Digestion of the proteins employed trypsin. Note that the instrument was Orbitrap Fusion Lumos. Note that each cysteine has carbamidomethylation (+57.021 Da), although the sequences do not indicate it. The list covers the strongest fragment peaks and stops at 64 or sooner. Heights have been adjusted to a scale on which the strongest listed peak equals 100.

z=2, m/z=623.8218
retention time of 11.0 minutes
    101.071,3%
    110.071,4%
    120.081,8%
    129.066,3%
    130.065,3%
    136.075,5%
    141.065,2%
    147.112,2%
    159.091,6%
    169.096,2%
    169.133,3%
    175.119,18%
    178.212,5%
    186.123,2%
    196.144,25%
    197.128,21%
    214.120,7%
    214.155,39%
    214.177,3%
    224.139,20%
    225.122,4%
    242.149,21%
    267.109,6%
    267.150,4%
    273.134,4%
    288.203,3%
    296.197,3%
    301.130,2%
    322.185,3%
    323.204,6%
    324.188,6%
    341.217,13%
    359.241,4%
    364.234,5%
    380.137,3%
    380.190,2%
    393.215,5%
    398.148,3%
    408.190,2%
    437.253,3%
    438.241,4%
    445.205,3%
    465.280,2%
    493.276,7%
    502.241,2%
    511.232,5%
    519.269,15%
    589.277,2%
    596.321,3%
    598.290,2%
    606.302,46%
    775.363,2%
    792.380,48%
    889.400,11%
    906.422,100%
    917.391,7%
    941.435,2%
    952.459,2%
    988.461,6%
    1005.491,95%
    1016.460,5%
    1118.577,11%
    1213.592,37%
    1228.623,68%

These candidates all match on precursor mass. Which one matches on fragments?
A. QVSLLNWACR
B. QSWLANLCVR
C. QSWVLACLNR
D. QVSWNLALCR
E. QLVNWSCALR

E, which is QLVNWSCALR.

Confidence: 99%
Peaks accounted for:
- a(1), 101.071
- immonium W, 159.091
- y(1), 175.119
- int. VN-CO, 186.123
- int. VN, 214.120
- a(2), 214.155
- b(2)-H2O, 224.139
- b(2)-NH3, 225.122
- b(2), 242.149
- int. NW-CO, 273.134
- y(2), 288.203
- int. NW, 301.130
- b(3)-H2O, 323.204
- b(3)-NH3, 324.188
- b(3), 341.217
- y(3), 359.241
- b(4)-H2O, 437.253
- y(7)-NH3^2, 445.205
- y(4)-NH3, 502.241
- y(4), 519.269
- y(5)-NH3, 589.277
- y(5), 606.302
- y(6), 792.380
- y(7)-NH3, 889.400
- y(7), 906.422
- b(8)-H2O, 941.435
- y(8)-NH3, 988.461
- y(8), 1005.491
- y(9), 1118.577